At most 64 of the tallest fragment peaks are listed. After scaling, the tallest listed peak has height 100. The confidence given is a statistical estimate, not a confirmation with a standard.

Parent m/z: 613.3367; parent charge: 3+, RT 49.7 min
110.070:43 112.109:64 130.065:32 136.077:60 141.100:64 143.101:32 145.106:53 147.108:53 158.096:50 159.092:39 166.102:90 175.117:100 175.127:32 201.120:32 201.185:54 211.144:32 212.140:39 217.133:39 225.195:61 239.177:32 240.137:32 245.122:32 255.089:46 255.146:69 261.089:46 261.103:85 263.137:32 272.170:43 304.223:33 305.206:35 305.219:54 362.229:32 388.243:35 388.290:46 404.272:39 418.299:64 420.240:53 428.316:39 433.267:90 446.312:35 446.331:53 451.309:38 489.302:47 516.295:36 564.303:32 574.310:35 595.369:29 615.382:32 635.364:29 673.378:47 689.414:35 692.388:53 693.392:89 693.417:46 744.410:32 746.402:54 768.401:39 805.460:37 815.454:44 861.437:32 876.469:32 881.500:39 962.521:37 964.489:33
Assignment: (itraq8)-QMQLAFAAVNVWR
Assignment confidence: very high, 99%
Modifications: an iTRAQ 8-plex tag on the N-terminus; Molecular formula: C77[13C]7H132N23[15N]O20S; Backbone bonds with an ion: 9 of 12; Protein: Glutamate receptor (GRIN1, A0ABI8AL82); Organism: Felis catus; Measured neutral mass: 1836.988 Da
Fragment matches: 159.092 imm W | 175.117 y1 | 433.267 b1 | 564.303 b2 | 574.310 y4 | 673.378 y5 | 744.410 y6 | 805.460 b4 | 815.454 y7 | 962.521 y8

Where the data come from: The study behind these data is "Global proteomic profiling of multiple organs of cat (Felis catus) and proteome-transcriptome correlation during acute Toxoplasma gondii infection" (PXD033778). Sample organism: Felis catus. Sample conditions: time: 7 days post-infection. Proteins were cut into peptides with trypsin. The instrument in this experiment was TripleTOF 5600.